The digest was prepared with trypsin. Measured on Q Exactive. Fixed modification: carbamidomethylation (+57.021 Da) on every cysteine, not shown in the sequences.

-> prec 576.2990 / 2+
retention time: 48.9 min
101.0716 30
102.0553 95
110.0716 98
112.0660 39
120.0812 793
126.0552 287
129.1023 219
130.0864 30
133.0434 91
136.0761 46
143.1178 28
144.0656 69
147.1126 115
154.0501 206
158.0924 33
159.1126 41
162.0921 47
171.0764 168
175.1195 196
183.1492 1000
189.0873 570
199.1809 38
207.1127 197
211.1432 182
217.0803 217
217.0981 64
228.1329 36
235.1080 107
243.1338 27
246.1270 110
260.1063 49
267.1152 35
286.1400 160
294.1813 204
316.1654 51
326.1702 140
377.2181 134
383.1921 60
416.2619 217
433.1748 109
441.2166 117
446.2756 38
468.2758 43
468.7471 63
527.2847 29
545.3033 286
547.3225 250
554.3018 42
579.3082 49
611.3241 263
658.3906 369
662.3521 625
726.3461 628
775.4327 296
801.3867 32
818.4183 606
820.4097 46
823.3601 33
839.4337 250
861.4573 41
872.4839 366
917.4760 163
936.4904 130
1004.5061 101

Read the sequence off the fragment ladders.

The precursor at m/z 576.2990 with charge 2+ has a neutral mass of 1150.583 Da.

From a start of water plus a proton (19.018), the y ions read from the C-terminal end:
y1 175.1195: +156.1017 = R
y ion 416.2619: +241.1424 = possibly L/I + Q (order not shown)
y ion 545.3033: +129.0414 = E
y ion 658.3906: +113.0873 = L/I
y ion 818.4183: +160.0277 = C(+57.02)
y ion 917.4760: +99.0577 = V
y ion 1004.5061: +87.0301 = S
Last y -> MH+ (whole peptide): 147.08 = F

Reading, N- to C-terminus: FSVCLE<gap 241.1424>R (unresolved stretches are given as masses). Leu and Ile weigh the same, so both are written L.

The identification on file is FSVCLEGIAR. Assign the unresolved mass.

GIA weighs 241.143, for the gap of 241.1424.
Peptide mass: 1150.580 Da (calculated).

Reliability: almost certain
Interpreted peaks: y1 (175.12), y4 (416.26), y5 (545.30), y6 (658.39), y7 (818.42), y8 (917.48), y9 (1004.51), b2 (235.11), y1-NH3 (158.09), y7-NH3 (801.39), b2-H2O (217.10), b3-H2O (316.17), a2 (207.11), imm(E) (102.06), imm(F) (120.08), imm(C(cam)) (133.04)
Probable co-eluting peptide: SEPIDGLM(ox)FK [z=2] - y1 (147.11), b2 (217.08), y2 (294.18), y3 (441.22), y4 (554.30), y5 (611.32), y6 (726.35), y7 (839.43), y8 (936.49)